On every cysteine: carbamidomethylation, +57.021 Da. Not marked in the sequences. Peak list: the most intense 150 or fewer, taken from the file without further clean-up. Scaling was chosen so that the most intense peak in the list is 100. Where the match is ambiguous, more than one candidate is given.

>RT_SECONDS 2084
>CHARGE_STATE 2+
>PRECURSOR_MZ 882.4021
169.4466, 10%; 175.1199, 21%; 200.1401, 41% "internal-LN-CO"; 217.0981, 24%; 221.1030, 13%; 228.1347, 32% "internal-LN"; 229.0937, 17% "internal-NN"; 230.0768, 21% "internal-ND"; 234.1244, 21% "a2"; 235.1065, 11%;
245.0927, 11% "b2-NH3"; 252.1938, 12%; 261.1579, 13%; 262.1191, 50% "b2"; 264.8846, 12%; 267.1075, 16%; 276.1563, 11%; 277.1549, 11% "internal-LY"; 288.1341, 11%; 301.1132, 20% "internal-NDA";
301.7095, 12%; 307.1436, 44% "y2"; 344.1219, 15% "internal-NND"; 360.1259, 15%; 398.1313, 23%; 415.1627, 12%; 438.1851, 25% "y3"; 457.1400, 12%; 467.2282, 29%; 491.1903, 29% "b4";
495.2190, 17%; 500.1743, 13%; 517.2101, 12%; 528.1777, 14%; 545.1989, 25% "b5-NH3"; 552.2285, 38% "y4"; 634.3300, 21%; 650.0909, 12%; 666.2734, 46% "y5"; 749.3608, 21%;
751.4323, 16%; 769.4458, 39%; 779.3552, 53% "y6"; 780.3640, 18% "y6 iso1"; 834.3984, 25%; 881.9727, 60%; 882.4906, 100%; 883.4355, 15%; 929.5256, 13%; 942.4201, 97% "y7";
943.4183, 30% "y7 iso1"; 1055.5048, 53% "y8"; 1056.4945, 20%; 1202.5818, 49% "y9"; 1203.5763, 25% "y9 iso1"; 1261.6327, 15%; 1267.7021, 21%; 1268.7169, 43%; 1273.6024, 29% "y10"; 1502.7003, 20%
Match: FNNDAFLYLNNMCK
Match confidence: 0.99
Other candidates: none
Observed mass: 1762.790 Da
Residues the ladder does not order: F1-N2, N3-D4, C13-K14

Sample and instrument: Recorded for this sample: organism: Plasmodium falciparum; strain: NF54; extract: streptavidin pull-down of biotinylated proteins; method: nanoLC-MS/MS Orbitrap Exploris 480 DDA positive mode. Cleavage enzyme: trypsin. Fragmentation by HCD.